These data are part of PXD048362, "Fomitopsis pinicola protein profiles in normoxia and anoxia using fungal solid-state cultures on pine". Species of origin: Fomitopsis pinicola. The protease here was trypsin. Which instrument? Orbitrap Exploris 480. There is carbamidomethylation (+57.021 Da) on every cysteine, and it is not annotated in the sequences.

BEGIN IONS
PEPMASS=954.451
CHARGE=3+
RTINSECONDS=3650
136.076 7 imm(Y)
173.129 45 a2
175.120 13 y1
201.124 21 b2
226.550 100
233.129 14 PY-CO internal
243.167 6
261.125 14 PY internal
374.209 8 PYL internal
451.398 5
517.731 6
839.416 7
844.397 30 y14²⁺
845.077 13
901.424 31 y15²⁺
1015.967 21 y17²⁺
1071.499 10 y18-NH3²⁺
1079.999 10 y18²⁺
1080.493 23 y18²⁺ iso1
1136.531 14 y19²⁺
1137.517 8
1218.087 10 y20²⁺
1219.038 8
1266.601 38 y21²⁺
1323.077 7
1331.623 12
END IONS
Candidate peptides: {"SIEPYLQNDNPPADREFLQSQEDR": "strong, 90%"}
PTMs: none | Elemental formula: C122H185N35O45 | Calculated monoisotopic mass: 2860.3264 Da | Matched intensity: 64% | Backbone bonds with an ion: 9 of 23 | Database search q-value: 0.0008 | Precursor neutral mass: 2860.331 Da | Stretches of unproven order: S1-I2, N8-D9, P11-D23